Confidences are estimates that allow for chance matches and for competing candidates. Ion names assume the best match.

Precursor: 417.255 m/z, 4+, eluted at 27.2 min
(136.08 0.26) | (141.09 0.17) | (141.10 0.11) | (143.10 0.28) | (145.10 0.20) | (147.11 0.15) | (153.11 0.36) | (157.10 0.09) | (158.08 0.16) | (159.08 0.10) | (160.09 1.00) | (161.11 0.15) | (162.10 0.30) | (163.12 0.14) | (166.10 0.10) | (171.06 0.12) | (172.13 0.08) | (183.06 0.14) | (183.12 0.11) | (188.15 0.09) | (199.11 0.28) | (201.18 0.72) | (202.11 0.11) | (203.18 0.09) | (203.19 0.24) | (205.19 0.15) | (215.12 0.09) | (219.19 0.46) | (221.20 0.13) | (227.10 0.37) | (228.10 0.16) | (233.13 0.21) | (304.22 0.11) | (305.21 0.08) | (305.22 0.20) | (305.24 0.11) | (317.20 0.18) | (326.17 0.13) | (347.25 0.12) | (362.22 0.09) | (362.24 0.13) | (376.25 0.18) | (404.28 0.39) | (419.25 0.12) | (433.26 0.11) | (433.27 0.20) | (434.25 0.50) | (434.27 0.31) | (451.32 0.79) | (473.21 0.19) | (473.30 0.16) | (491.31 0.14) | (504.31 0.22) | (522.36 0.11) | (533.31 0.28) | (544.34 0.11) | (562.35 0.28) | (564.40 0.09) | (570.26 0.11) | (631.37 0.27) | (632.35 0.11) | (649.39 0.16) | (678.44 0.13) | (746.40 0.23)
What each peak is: y1 at 451.32 | y3 at 678.44 | b1 at 404.28 | b2 at 491.31 | b3 at 562.35 | b4 at 649.39 | b2-18 at 473.30 | b3-18 at 544.34 | b4-18 at 631.37
Interpretation: [+304.2054]-VSASIPEVQK[+304.2054]
Chance of being right: 0.99
Lower-ranked matches: nothing close
Elemental formula: C60[13C]14H128N18[15N]2O22
Matched intensity: 18%
Bond coverage: 6 of 9
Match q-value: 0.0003
Source protein: Inverted formin-2 (Inf2, Q0GNC1)
Position in protein: 887-896
Species: Mus musculus
Observed mass: 1664.991 Da

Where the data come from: Sampled organism(s): Mus musculus. Recorded for this sample: material: cultured fibroblast cells; time: 24 h treatment; medium: DMEM with 10% fetal bovine serum; mixed in run: normal NIH-3T3 and Ras-transformed NIH-3T3 cells treated with vehicle (DMSO), geldanamycin, PU-H71 or pochoxime A. The sample was digested using trypsin. Acquisition instrument: TripleTOF 5600.